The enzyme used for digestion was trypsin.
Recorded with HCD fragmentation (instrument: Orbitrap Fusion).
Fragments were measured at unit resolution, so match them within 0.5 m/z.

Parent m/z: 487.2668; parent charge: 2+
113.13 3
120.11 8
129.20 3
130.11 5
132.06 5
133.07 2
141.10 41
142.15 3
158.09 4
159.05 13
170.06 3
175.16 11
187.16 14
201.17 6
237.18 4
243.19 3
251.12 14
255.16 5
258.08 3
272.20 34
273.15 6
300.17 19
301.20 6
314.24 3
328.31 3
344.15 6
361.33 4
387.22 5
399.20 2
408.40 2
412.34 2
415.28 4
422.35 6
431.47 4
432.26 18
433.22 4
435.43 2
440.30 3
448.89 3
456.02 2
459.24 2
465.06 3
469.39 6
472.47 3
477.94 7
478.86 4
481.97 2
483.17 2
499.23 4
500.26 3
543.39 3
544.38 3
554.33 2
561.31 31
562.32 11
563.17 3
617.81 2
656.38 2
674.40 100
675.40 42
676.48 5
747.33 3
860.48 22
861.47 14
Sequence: LWLEAWR, probability 0.99
Molecular formula: C48H68N12O10
Mass error: +0.9 ppm
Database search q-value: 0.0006
Neutral mass: 972.519 Da
Residues whose order the peaks leave open: none
Peak assignments: [(674.40, "y(5)"), (675.40, "y(5) M+1"), (272.20, "a(2)"), (561.31, "y(4)"), (860.48, "y(6)"), (300.17, "b(2)"), (432.26, "y(3)"), (861.47, "y(6) M+1"), (159.05, "immonium W"), (562.32, "y(4) M+1"), (175.16, "y(1)"), (415.28, "y(3)-NH3"), (433.22, "y(3) M+1"), (361.33, "y(2)"), (158.09, "y(1)-NH3"), (543.39, "y(4)-H2O"), (656.38, "y(5)-H2O")]